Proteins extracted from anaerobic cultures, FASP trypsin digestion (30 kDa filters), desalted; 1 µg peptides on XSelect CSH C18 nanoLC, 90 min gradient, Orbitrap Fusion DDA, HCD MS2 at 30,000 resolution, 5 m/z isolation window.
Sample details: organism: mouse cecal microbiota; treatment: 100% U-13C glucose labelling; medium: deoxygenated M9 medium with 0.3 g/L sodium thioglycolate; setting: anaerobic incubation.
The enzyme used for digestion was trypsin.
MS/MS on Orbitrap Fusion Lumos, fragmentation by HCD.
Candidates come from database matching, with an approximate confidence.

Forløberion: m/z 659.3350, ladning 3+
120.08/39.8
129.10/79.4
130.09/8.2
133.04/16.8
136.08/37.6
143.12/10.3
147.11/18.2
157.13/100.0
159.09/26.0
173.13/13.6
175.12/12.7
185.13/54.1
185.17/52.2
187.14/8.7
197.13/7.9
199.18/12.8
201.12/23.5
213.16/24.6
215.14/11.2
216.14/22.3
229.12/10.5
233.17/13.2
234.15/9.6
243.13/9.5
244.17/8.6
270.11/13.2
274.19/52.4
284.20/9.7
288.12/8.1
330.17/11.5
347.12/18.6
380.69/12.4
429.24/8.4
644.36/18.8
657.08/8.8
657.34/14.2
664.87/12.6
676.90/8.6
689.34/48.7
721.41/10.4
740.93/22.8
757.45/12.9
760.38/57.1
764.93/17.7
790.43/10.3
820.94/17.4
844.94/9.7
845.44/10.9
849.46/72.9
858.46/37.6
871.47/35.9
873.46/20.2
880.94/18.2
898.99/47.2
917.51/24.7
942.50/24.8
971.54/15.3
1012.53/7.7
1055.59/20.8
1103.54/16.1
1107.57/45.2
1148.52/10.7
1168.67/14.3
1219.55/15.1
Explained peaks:
| m/z | ion |
|---|---|
| 120.08 | imm F |
| 129.10 | y(1)-H2O |
| 130.09 | y(1)-NH3 |
| 133.04 | imm C(cam) |
| 147.11 | y(1) |
| 216.14 | b(2) |
| 234.15 | y(2) |
| 284.20 | int(VIA) |
| 330.17 | int(SLE) |
| 380.69 | y(7)++ |
| 429.24 | int(SLEV) |
| 644.36 | b(6) |
| 689.34 | y(6) |
| 757.45 | b(7) |
| 760.38 | y(7) |
| 873.46 | y(8) |
| 880.94 | y(16)++ |
| 1103.54 | b(10) |
| 1148.52 | y(10) |
| 1219.55 | y(11) |
Candidate: SKSLEVIADC(+57.02)LAGFNHSK, near certain
Modifications: carbamidomethylation on C10
Mass error: -0.1 ppm
Share of listed intensity explained: 31%
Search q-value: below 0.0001
Precursor neutral mass: 1974.983 Da